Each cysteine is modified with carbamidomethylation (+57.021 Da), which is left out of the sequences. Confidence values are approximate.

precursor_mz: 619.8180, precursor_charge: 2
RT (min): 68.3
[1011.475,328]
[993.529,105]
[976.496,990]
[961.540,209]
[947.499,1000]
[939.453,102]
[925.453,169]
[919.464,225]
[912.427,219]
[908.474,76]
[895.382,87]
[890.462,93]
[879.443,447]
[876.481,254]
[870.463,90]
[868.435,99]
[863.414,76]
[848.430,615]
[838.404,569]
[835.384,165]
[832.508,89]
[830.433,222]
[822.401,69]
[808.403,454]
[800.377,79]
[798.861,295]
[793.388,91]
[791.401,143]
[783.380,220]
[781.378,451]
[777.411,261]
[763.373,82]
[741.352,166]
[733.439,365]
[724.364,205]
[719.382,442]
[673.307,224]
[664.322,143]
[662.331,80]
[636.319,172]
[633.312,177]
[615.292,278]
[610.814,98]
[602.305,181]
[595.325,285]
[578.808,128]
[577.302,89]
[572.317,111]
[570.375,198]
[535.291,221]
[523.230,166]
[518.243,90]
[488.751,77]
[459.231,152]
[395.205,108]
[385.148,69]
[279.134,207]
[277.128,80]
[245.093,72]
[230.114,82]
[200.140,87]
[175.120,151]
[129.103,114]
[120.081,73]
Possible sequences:
  QVVEFISNM[Oxidation]R, 0.90
Chemical formula: C53H87N15O17S
Calculated monoisotopic mass: 1237.6125 Da
Mass error: +7.2 ppm
Explained intensity: 29%
Backbone bonds with an ion: 6 of 9
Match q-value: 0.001
Source protein: Nicotinate phosphoribosyltransferase (BN1205_039850, B6KP60)
Protein positions: 86-95
Measured neutral mass: 1237.621 Da
Residues whose order the peaks leave open: Q1-V2, S7-M9
Fragment ions:
[1011.475,328] <y(8)>
[993.529,105] <n/a>
[976.496,990] <n/a>
[961.540,209] <n/a>
[947.499,1000] <y(8)-CH4SO>
[939.453,102] <n/a>
[925.453,169] <n/a>
[919.464,225] <n/a>
[912.427,219] <y(7)>
[908.474,76] <n/a>
[895.382,87] <y(7)-NH3>
[890.462,93] <n/a>
[879.443,447] <n/a>
[876.481,254] <n/a>
[870.463,90] <n/a>
[868.435,99] <n/a>
[863.414,76] <n/a>
[848.430,615] <y(7)-CH4SO>
[838.404,569] <n/a>
[835.384,165] <n/a>
[832.508,89] <n/a>
[830.433,222] <n/a>
[822.401,69] <n/a>
[808.403,454] <n/a>
[800.377,79] <n/a>
[798.861,295] <n/a>
[793.388,91] <n/a>
[791.401,143] <n/a>
[783.380,220] <y(6)>
[781.378,451] <n/a>
[777.411,261] <n/a>
[763.373,82] <n/a>
[741.352,166] <n/a>
[733.439,365] <n/a>
[724.364,205] <n/a>
[719.382,442] <y(6)-CH4SO>
[673.307,224] <n/a>
[664.322,143] <n/a>
[662.331,80] <n/a>
[636.319,172] <y(5)>
[633.312,177] <n/a>
[615.292,278] <n/a>
[610.814,98] <prec-H2O++>
[602.305,181] <n/a>
[595.325,285] <n/a>
[578.808,128] <n/a>
[577.302,89] <n/a>
[572.317,111] <y(5)-CH4SO>
[570.375,198] <n/a>
[535.291,221] <n/a>
[523.230,166] <y(4)>
[518.243,90] <n/a>
[488.751,77] <n/a>
[459.231,152] <y(4)-CH4SO>
[395.205,108] <n/a>
[385.148,69] <n/a>
[279.134,207] <n/a>
[277.128,80] <n/a>
[245.093,72] <n/a>
[230.114,82] <n/a>
[200.140,87] <a(2)>
[175.120,151] <y(1)>
[129.103,114] <n/a>
[120.081,73] <F immonium>

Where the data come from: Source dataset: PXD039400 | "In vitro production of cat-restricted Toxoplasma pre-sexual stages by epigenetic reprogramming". Species listed for the study: Homo sapiens and Toxoplasma gondii RH. Experimental condition: strain: RH AP2XII-1 mAID / AP2XI-2 mAID; material: infected human foreskin fibroblast cells; genotype: AP2XII-1 and AP2XI-2 conditional double knockdown (auxin-inducible degron); treatment: indole-3-acetic acid (AP2 depletion); time: 48 h; medium: DMEM with 10% fetal bovine serum. The proteins had been digested by trypsin. Spectrometer: Q Exactive HF.